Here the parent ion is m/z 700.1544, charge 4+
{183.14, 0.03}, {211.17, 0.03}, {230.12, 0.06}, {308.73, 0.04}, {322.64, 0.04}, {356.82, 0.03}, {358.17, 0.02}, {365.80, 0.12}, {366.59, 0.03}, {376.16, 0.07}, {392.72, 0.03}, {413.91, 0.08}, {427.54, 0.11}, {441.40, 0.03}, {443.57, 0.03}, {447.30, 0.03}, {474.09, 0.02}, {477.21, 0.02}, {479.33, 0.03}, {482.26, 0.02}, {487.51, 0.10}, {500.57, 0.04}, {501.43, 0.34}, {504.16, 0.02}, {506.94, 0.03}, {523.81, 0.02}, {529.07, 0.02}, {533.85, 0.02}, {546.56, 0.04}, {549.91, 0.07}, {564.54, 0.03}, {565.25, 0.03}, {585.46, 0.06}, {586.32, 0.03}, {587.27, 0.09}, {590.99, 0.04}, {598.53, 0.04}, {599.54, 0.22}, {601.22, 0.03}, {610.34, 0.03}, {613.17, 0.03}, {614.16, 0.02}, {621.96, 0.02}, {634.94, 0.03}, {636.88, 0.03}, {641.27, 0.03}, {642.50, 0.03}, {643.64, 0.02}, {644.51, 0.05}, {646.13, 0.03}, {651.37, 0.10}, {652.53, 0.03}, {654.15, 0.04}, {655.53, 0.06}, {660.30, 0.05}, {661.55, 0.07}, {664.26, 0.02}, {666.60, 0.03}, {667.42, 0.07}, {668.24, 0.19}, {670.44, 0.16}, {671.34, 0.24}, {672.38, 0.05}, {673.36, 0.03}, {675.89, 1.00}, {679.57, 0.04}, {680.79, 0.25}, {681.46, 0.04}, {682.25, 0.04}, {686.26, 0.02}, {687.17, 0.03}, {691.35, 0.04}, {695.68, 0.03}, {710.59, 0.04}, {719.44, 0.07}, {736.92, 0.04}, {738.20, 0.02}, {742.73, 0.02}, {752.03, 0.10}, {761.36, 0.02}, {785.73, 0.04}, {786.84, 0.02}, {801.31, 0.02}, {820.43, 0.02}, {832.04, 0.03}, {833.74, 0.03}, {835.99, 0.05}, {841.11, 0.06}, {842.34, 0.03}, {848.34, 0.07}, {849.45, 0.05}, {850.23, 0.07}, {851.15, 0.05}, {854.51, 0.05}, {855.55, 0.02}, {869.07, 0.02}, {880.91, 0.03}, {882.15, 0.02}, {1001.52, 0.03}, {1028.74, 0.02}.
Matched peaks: 365.80 is y4++; 671.34 is y10++; 644.51 is b2 +[TMT6plex]-GK[TMT6plex]; 854.51 is b4 +PI; 501.43 is b5++ +F; 599.54 is b7++ +PV; 487.51 is y7-H3PO4++; 670.44 is y11-H3PO4++; 752.03 is y12-H3PO4++; 675.89 is parent-H3PO4++++; 855.55 is b4 isotope
Best match: [TMT6plex]-GK[TMT6plex]PIFPVYPLVGSSS[Phospho]PTRK[TMT6plex]
Match confidence: 70%
Not ruled out: [TMT6plex]-GK[TMT6plex]PIFPVYPLVGSS[Phospho]SPTRK[TMT6plex] (20%); [TMT6plex]-GK[TMT6plex]PIFPVYPLVGS[Phospho]SSPTRK[TMT6plex] (5%)
Taxon: Homo sapiens

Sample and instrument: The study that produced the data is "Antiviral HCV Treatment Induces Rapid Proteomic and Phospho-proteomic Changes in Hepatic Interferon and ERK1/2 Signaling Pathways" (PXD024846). The sample is from Homo sapiens. Experimental condition: material: liver biopsy; clinical group: chronic hepatitis C virus infection; treatment: before and after direct-acting antiviral therapy mixed in TMT plex. MS instrument: Orbitrap Fusion. Low-resolution MS/MS; allow 0.5 m/z on fragment masses.